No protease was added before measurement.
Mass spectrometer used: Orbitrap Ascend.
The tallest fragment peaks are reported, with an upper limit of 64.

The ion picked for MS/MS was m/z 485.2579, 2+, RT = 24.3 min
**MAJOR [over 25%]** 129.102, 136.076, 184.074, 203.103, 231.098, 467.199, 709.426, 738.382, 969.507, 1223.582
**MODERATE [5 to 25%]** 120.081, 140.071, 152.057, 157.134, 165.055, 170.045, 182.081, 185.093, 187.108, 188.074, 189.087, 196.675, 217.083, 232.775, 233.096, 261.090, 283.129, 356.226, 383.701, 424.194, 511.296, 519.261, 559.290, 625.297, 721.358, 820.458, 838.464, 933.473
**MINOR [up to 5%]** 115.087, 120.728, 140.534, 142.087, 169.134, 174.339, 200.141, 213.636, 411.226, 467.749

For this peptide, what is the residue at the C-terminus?
Tyrosine (Y).

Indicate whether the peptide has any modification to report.
Modifications to report: none.

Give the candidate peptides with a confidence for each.
MEAKVKTY (confidence 99%)

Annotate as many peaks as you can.
Imm-Y	136.076
y1	182.081
a2	233.096
b2	261.090
y2	283.129
y3	411.226
b5	559.290
y6	709.426
y7-H2O	820.458
y7	838.464
precursor	969.507